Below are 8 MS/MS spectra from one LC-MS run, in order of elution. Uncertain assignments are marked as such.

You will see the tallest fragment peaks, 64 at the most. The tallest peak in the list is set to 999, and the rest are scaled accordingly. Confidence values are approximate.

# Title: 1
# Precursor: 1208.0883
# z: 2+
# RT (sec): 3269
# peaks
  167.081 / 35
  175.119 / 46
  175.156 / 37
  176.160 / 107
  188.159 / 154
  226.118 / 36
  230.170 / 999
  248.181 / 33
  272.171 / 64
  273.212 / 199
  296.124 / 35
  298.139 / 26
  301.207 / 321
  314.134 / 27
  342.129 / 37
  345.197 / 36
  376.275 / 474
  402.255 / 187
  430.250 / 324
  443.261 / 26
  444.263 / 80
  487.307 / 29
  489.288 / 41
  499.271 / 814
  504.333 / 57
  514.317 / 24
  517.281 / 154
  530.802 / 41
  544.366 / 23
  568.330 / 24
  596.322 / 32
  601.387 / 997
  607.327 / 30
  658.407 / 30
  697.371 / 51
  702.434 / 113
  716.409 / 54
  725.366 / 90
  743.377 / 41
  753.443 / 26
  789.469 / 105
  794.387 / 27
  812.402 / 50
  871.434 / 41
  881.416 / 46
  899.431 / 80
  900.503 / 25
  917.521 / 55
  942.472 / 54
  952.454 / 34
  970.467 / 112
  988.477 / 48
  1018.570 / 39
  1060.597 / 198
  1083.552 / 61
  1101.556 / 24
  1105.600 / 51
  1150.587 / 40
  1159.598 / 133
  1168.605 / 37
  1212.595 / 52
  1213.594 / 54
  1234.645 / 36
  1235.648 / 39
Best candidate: [+229.1629]-AESPES[+79.9663]SAIESTQSTPQK[+229.1629]
Chance of being right: 0.60
Could also be: [+229.1629]-AESPESS[+79.9663]AIESTQSTPQK[+229.1629] (confidence 0.30)
The peaks do not settle the modification site.
Explained peaks (best match): y1 (376.275), y2 (504.333), y3 (601.387), y4 (702.434), y5 (789.469), y6 (917.521), y7 (1018.570), y8 (1105.600), y9 (1234.645), b1 (301.207), b2 (430.250), b3 (517.281), b5 (743.377), y2-17 (487.307), y6-17 (900.503), b3-18 (499.271), b4-18 (596.322), b5-18 (725.366), b6-98 (812.402), b7-98 (899.431), b8-98 (970.467), b9-98 (1083.552), b10-98 (1212.595), a1 (273.212), a2 (402.255), a3 (489.288), internal PQ (226.118), internal ESP-18 (296.124), internal ESP (314.134), whole tag (230.170), b10-98 13C (1213.594), y9 13C (1235.648)

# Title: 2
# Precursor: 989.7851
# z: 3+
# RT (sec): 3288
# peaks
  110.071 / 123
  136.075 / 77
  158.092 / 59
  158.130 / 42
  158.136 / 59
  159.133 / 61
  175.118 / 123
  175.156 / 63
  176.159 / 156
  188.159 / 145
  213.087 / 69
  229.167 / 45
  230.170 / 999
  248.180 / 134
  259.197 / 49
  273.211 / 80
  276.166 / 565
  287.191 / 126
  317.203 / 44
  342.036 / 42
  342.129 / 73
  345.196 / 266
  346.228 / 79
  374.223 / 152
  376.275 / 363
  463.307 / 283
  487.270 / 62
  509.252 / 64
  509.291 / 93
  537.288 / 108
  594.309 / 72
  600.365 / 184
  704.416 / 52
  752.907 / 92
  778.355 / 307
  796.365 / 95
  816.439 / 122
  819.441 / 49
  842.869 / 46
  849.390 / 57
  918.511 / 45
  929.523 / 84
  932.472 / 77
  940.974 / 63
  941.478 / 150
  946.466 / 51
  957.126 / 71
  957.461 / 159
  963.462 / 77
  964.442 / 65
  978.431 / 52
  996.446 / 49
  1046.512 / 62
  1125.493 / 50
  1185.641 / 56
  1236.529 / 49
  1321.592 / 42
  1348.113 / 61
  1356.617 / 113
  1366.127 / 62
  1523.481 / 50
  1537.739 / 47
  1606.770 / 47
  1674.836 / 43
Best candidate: [+229.1629]-GSYGS[+79.9663]DAEEEEYRQQLSEHSK[+229.1629]
Chance of being right: 0.99
Explained peaks: y1 (376.275), y2 (463.307), y3 (600.365), y5 (816.439), y6 (929.523), y8 (1185.641), y10^2+ (752.907), y13^2+ (946.466), y15^2+ (1046.512), b1 (287.191), b2 (374.223), b3 (537.288), b4 (594.309), b6-98 (778.355), b7-98 (849.390), b8-98 (978.431), b10-98 (1236.529), b13-98^2+ (842.869), a1 (259.197), a2 (346.228), a3 (509.291), parent-98^3+ (957.126), imm(H) (110.071), imm(Y) (136.075), whole tag (230.170), parent-98^3+ 13C (957.461)

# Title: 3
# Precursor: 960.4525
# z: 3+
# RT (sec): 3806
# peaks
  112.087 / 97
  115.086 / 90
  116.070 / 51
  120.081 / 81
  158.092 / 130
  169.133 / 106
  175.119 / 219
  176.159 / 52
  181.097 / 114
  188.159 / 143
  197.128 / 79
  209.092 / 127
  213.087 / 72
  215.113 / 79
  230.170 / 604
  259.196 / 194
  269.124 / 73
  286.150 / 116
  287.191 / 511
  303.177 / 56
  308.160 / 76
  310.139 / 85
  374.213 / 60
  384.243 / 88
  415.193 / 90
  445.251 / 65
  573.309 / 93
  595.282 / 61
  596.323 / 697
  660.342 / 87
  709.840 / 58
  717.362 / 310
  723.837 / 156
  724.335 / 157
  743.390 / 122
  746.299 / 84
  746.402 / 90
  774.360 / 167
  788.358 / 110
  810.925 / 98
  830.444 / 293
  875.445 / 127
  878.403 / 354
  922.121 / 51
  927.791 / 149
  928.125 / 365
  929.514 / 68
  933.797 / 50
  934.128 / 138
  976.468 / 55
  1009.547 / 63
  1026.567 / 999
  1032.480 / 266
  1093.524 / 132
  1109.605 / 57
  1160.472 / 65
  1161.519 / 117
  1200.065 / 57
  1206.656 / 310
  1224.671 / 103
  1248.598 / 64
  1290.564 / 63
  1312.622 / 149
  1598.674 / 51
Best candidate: [+229.1629]-GPPDFSSDEEREPT[+79.9663]PVLGSGAAAAGR
Chance of being right: 0.99
Explained peaks: y1 (175.119), y3 (303.177), y4 (374.213), y5 (445.251), y7 (573.309), y8 (660.342), y9 (717.362), y10 (830.444), y11 (929.514), y12 (1026.567), b1 (287.191), b2 (384.243), b4 (596.323), b5 (743.390), b8 (1032.480), b9 (1161.519), b10 (1290.564), b11^2+ (723.837), b12^2+ (788.358), y1-17 (158.092), y2-17 (215.113), y3-17 (286.150), y12-17 (1009.547), y13-98 (1109.605), y13-18^2+ (595.282), y14-98 (1206.656), y16-98^2+ (746.402), y17-98^2+ (810.925), y18-98^2+ (875.445), y22-98^2+ (1093.524), b14-98^2+ (878.403), b16-98^2+ (976.468), a1 (259.196), parent-98^3+ (927.791), internal PV-28 (169.133), internal PV (197.128), internal PD (213.087), internal PPD (310.139), internal EER (415.193), imm(R-17) (112.087), imm(F) (120.081), whole tag (230.170), b11^2+ 13C (724.335), parent-98^3+ 13C (928.125)

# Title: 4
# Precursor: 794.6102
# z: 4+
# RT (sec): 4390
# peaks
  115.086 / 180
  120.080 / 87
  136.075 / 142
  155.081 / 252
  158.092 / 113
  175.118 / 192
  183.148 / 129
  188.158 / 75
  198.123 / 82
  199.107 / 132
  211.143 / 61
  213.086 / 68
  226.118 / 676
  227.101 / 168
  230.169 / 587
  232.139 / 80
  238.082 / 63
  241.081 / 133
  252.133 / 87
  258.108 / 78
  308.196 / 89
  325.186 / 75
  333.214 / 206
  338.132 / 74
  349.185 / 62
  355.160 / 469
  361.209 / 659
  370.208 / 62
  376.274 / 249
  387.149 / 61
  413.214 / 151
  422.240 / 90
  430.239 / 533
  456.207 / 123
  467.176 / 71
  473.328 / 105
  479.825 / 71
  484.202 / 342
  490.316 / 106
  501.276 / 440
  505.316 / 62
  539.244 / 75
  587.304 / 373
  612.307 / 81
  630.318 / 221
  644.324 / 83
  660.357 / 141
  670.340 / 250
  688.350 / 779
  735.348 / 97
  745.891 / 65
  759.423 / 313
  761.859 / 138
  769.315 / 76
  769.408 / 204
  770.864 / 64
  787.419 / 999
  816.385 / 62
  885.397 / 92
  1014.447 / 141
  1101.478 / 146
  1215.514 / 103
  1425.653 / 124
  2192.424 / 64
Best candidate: [+229.1629]-MPETVPQEEMPGPPLNSES[+79.9663]GEEAPTGR
Chance of being right: 0.95
Explained peaks: y1 (175.118), y2 (232.139), y4 (430.239), y5 (501.276), y6 (630.318), y8 (816.385), b1 (361.209), b3 (587.304), b4 (688.350), b5 (787.419), y1-17 (158.092), y4-17 (413.214), y6-18 (612.307), y9-98 (885.397), y10-98 (1014.447), y11-98 (1101.478), y12-98 (1215.514), y14-98 (1425.653), y15-98^2+ (761.859), b4-18 (670.340), b5-18 (769.408), a1 (333.214), a4 (660.357), a5 (759.423), internal PG (155.081), internal PL-28 (183.148), internal PQ-28 (198.123), internal PT (199.107), internal PL (211.143), internal PQ (226.118), internal PE (227.101), internal PGP (252.133), internal QE (258.108), internal PPL (308.196), internal VPQ (325.186), internal PGPP (349.185), internal PQE (355.160), internal QEE (387.149), internal PPLN (422.240), internal PQEE (484.202), whole tag (230.169)

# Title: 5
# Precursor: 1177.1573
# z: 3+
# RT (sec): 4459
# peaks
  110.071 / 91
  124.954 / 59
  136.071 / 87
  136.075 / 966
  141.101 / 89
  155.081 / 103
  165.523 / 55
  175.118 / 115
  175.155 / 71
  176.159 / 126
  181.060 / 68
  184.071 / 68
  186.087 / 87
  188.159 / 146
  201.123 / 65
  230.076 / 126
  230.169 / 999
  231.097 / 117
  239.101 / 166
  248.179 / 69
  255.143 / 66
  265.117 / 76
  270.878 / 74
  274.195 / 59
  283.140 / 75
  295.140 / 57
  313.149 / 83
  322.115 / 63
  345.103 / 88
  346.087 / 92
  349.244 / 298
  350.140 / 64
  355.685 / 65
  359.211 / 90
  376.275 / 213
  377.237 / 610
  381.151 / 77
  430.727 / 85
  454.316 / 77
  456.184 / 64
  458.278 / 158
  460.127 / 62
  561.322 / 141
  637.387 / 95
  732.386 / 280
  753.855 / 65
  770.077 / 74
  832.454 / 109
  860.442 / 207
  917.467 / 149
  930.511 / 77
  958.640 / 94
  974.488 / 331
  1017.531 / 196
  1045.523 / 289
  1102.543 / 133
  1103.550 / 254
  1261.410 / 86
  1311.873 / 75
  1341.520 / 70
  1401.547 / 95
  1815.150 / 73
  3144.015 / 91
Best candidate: [+229.1629]-FPSGNQGGAGPSQGSGGGTGGS[+79.9663]VYTEDNDDDLYG
Chance of being right: 0.20
Could also be: [+229.1629]-FPSGNQGGAGPS[+79.9663]QGSGGGTGGSVYTEDNDDDLYG (confidence 0.20); [+229.1629]-FPSGNQGGAGPSQGS[+79.9663]GGGTGGSVYTEDNDDDLYG (confidence 0.15); [+229.1629]-FPSGNQGGAGPSQGSGGGT[+79.9663]GGSVYTEDNDDDLYG (confidence 0.15)
The peaks do not settle the modification site.
Explained peaks (best match): y2 (239.101), b1 (377.237), b3 (561.322), b5 (732.386), b6 (860.442), b7 (917.467), b8 (974.488), b9 (1045.523), b10 (1102.543), a1 (349.244), a6 (832.454), a9 (1017.531), internal GGA (186.087), internal GAGP (283.140), internal PSQ-18 (295.140), internal PSQ (313.149), internal DND (345.103), internal DDD (346.087), internal DNDD (460.127), imm(Y) (136.075), whole tag (230.169)

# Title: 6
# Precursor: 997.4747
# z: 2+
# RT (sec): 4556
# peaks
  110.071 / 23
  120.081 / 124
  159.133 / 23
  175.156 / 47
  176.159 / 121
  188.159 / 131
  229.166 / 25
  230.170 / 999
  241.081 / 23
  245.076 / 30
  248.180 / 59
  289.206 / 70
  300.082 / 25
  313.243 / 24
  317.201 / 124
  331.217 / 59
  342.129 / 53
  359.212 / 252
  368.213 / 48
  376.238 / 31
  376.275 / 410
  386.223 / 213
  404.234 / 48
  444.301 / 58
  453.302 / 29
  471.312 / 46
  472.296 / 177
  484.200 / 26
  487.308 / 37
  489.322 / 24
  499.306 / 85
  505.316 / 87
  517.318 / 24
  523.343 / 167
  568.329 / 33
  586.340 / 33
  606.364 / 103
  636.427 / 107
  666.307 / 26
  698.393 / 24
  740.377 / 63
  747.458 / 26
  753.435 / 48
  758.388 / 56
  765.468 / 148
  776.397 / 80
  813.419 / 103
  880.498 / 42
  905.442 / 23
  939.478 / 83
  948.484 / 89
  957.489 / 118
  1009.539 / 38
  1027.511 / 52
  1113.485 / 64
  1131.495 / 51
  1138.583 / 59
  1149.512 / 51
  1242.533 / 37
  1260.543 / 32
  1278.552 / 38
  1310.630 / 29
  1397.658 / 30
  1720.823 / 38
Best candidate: [+229.1629]-SS[+79.9663]LSGDEEDELFK[+229.1629]
Chance of being right: 0.65
Could also be: [+229.1629]-SSLS[+79.9663]GDEEDELFK[+229.1629] (confidence 0.30)
The peaks do not settle the modification site.
Explained peaks (best match): y1 (376.275), y2 (523.343), y3 (636.427), y4 (765.468), y5 (880.498), y6 (1009.539), y7 (1138.583), y9 (1310.630), y10 (1397.658), b1 (317.201), b2 (484.200), y4-18 (747.458), b2-98 (386.223), b3-98 (499.306), b4-98 (586.340), b4-18 (666.307), b6-98 (758.388), b9-98 (1131.495), b10-98 (1260.543), a1 (289.206), parent-98^2+ (948.484), imm(F) (120.081), whole tag (230.170)

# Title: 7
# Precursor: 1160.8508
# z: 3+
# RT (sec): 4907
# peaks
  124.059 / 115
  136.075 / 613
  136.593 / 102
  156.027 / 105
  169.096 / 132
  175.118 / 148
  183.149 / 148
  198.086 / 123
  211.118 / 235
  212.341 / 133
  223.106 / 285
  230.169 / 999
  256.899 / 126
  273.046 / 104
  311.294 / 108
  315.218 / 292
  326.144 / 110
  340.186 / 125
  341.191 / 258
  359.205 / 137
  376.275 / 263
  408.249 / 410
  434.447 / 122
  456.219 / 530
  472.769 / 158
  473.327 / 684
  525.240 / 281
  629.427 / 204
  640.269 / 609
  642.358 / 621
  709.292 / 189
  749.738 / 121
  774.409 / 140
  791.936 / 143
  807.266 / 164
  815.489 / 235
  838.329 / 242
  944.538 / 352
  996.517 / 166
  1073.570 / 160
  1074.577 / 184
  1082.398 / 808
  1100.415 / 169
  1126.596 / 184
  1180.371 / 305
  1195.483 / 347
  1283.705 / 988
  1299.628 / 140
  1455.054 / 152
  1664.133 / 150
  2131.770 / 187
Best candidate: [+42.0106]-AARDS[+79.9663]DS[+79.9663]EEDLVSYGTGLEPLEEGERPK[+229.1629]
Chance of being right: 0.35
Could also be: [+42.0106]-AARDS[+79.9663]DSEEDLVS[+79.9663]YGTGLEPLEEGERPK[+229.1629] (confidence 0.30); [+42.0106]-AARDS[+79.9663]DSEEDLVSYGT[+79.9663]GLEPLEEGERPK[+229.1629] (confidence 0.10); [+42.0106]-AARDS[+79.9663]DSEEDLVSY[+79.9663]GTGLEPLEEGERPK[+229.1629] (confidence 0.10)
The peaks do not settle the modification site.
Explained peaks (best match): y1 (376.275), y2 (473.327), y3 (629.427), y3^2+ (315.218), y5 (815.489), y5^2+ (408.249), y6 (944.538), y6^2+ (472.769), y7 (1073.570), y9 (1283.705), y9^2+ (642.358), y12^2+ (791.936), b3 (341.191), b4 (456.219), b5-98 (525.240), b6-98 (640.269), b7-98 (807.266), b10-98 (1180.371), b21-18^2+ (1195.483), internal LEP (340.186), imm(Y) (136.075), whole tag (230.169), y7 13C (1074.577)

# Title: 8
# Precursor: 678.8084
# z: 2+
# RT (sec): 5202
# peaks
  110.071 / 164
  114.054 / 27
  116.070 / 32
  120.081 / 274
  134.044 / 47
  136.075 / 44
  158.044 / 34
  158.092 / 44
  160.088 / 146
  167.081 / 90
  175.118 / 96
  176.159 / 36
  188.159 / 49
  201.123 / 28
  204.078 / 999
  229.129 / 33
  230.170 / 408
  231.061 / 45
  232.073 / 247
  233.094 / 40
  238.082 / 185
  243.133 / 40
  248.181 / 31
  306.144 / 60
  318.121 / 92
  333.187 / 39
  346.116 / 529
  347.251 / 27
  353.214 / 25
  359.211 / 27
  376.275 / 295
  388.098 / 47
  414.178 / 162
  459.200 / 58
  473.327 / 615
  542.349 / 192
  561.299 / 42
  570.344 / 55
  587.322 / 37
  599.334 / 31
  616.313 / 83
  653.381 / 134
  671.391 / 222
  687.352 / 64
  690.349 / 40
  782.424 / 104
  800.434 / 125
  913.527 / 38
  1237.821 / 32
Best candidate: no reliable match

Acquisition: The sample was taken from Homo sapiens. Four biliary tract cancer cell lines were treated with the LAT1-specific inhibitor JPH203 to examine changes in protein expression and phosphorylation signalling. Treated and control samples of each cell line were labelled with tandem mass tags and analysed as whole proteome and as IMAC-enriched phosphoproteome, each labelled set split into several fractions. Sample conditions: strain: KKU-213; material: biliary tract cancer cells; extract: IMAC phosphopeptide enrichment. Protease for the digest: trypsin. The experiment used Q Exactive as its mass spectrometer.